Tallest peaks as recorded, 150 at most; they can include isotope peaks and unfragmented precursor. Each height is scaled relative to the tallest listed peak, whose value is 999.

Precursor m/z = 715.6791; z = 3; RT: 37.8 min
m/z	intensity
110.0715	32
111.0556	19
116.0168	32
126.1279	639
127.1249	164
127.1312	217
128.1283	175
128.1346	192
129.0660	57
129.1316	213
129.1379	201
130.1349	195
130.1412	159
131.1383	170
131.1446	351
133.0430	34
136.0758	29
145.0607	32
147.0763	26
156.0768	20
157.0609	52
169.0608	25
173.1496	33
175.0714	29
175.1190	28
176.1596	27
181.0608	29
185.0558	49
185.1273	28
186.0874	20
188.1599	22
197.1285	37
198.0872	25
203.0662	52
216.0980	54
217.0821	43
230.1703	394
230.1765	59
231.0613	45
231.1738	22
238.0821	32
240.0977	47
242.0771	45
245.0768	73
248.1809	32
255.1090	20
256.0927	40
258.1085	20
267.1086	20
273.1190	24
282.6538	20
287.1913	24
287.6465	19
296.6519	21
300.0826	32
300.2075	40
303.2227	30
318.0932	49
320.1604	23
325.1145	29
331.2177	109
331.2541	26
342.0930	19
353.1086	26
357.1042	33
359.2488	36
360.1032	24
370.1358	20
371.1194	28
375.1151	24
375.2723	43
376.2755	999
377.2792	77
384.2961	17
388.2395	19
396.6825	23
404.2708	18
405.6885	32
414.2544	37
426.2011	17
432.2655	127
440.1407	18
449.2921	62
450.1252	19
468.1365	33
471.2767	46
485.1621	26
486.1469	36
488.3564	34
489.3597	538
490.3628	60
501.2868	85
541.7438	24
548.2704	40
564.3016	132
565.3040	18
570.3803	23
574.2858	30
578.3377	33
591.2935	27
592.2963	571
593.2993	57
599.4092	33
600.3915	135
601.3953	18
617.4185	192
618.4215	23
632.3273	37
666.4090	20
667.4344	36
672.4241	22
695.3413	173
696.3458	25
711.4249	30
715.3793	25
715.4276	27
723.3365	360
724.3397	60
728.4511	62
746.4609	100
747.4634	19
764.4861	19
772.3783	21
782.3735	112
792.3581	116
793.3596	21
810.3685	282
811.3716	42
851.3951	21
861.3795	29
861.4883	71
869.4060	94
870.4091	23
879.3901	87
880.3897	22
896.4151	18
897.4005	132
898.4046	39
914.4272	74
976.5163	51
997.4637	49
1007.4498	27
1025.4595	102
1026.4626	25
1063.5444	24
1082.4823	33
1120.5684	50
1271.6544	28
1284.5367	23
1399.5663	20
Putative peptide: [TMT6plex]-TTC[Carbamidomethyl]MSSQGSDDEQIK[TMT6plex]
Confidence: 0.99
Other contenders: none
PTMs: a TMT 6/10/11-plex tag on the N-terminus, carbamidomethylation on C3 and a TMT 6/10/11-plex tag on K15
Monoisotopic mass: 2144.0131 Da
Error: +1.1 ppm
Backbone bonds with an ion: 14 of 14
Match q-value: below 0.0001
Taxon: Homo sapiens
Order not shown by the fragments: none
Peak labels:
376.2755 y1
489.3597 y2
617.4185 y3
746.4609 y4
861.4883 y5
976.5163 y6
1063.5444 y7
1120.5684 y8
331.2177 b1
432.2655 b2
592.2963 b3
723.3365 b4
810.3685 b5
897.4005 b6
1025.4595 b7
1082.4823 b8
1284.5367 b10
1399.5663 b11
359.2488 y1-NH3
599.4092 y3-H2O
600.3915 y3-NH3
728.4511 y4-H2O
414.2544 b2-H2O
574.2858 b3-H2O
792.3581 b5-H2O
879.3901 b6-H2O
1007.4498 b7-H2O
303.2227 a1
404.2708 a2
564.3016 a3
695.3413 a4
782.3735 a5
869.4060 a6
997.4637 a7
145.0607 int(GS)
147.0763 int(SS-CO)
157.0609 int(SS-H2O)
175.0714 int(SS)
185.0558 int(SD-H2O)
186.0874 int(QG)
198.0872 int(SQ-H2O)
203.0662 int(SD)
216.0980 int(SQ)
217.0821 int(DE-CO)
231.0613 int(DD)
240.0977 int(EQ-H2O)
245.0768 int(DE)
255.1090 int(SQG-H2O)
258.1085 int(EQ)
273.1190 int(SQG)
300.0826 int(SDD-H2O)
318.0932 int(SDD)
342.0930 int(DDE-H2O)
360.1032 int(DDE)
375.1151 int(GSDD)
133.0430 C(cam) immonium
230.1703 tag ion
126.1279 tag reporter
127.1249 tag reporter
127.1312 tag reporter
128.1283 tag reporter
128.1346 tag reporter
129.1316 tag reporter
129.1379 tag reporter
130.1349 tag reporter
130.1412 tag reporter
131.1383 tag reporter
131.1446 tag reporter
231.1738 tag ion+i
377.2792 y1+i
490.3628 y2+i
565.3040 a3+i
593.2993 b3+i
601.3953 y3-NH3+i
618.4215 y3+i
696.3458 a4+i
724.3397 b4+i
747.4634 y4+i
793.3596 b5-H2O+i
811.3716 b5+i
870.4091 a6+i
880.3897 b6-H2O+i
898.4046 b6+i
1026.4626 b7+i

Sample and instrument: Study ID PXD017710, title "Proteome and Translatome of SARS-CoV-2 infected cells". The sample is from Homo sapiens. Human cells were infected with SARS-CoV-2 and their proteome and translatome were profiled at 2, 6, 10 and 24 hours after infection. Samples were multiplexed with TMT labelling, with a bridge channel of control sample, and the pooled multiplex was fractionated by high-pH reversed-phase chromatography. Experimental condition: run type: fraction series; material: cells; fraction: 2. Proteolytic enzyme: trypsin. Measured on Q Exactive HF (HCD).